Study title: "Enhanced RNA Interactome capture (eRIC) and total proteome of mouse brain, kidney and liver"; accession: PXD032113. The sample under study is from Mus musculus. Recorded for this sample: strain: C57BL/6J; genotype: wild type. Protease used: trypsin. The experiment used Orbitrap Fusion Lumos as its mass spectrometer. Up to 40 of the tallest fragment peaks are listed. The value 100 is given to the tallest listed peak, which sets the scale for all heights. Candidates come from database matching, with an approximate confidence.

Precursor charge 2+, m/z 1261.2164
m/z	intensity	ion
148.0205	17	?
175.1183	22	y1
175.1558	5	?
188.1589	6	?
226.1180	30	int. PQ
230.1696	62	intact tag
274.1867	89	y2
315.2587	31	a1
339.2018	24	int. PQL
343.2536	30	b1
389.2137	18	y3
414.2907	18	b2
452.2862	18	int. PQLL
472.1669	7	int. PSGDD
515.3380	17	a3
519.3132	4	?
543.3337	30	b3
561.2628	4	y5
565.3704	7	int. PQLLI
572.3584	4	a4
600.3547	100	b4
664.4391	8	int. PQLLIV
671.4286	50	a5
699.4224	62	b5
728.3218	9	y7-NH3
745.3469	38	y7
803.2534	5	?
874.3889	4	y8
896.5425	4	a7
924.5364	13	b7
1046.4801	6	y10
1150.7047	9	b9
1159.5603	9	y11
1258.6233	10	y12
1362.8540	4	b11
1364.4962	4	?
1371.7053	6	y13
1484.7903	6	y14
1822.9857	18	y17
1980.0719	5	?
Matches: {"(+229.16)-IAEGVPQLLIVLTAEPSGDDVR": "good, 90%"}
Modified residues: a TMT 6/10/11-plex tag on the N-terminus
Elemental formula: C109[13C]4H190N27[15N]O36
Precursor mass error: +7.2 ppm
Bonds covered: 17 of 21
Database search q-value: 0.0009
Protein: Collagen alpha-3(VI) chain (Col6a3, E9PWQ3)
Location: 1125-1146
Species: Mus musculus
Observed mass: 2520.418 Da
Residues whose order the peaks leave open: P6-Q7, T13-A14, P16-S17, G18-D19